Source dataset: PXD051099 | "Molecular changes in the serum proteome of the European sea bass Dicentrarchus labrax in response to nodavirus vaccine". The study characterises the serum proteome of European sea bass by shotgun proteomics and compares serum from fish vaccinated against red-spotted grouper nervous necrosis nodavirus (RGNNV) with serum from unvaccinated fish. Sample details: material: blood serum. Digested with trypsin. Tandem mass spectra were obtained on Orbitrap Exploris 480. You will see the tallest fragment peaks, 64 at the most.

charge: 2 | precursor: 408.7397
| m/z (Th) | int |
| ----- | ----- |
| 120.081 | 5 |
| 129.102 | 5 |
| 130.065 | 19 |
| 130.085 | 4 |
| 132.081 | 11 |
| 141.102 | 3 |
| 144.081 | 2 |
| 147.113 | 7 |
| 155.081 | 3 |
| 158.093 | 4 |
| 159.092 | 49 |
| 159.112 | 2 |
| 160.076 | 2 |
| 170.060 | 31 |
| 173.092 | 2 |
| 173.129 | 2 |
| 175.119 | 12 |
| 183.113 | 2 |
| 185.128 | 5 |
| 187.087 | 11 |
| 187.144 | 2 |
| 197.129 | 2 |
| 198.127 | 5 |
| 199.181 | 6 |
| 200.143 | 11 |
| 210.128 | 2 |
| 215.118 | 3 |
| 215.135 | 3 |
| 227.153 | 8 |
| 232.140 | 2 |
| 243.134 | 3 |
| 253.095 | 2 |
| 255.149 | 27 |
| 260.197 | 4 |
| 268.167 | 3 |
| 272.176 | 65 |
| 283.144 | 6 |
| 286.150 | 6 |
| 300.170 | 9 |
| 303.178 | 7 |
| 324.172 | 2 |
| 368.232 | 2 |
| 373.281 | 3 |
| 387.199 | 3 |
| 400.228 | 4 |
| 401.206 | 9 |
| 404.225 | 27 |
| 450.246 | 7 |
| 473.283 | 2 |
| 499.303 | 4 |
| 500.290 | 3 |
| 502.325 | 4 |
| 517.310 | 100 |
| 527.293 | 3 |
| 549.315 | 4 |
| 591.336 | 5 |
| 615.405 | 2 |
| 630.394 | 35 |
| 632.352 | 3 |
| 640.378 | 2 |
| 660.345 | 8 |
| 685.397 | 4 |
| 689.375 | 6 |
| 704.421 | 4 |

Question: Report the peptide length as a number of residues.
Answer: The peptide is 7 residues long.

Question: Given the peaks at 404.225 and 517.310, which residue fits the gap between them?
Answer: The distance between the peaks is 113.085, which fits the residue mass of leucine or isoleucine (L/I), 113.084.

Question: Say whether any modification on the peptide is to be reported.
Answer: Negative.

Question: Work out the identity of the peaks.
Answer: 155.081 int(TA-H2O) | 158.093 y1-NH3 | 159.092 immonium W | 173.092 int(TA) | 175.119 y1 | 232.140 y2 | 272.176 a2 | 286.150 y3-NH3 | 300.170 b2 | 303.178 y3 | 387.199 y4-NH3 | 400.228 precursor-NH3 2+ | 404.225 y4 | 499.303 y5-H2O | 517.310 y5 | 630.394 y6

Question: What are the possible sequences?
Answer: WILTAGR (0.99)

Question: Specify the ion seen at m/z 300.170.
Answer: Ion b2 is the peak at m/z 300.170: the first 2 residues (WI), charge 1+.

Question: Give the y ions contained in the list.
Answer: y1, y2, y3, y4, y5 and y6.

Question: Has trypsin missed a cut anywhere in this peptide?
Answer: Zero missed sites.

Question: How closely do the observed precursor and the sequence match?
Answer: The theoretical m/z is 408.7400, which gives an error of -0.6 ppm.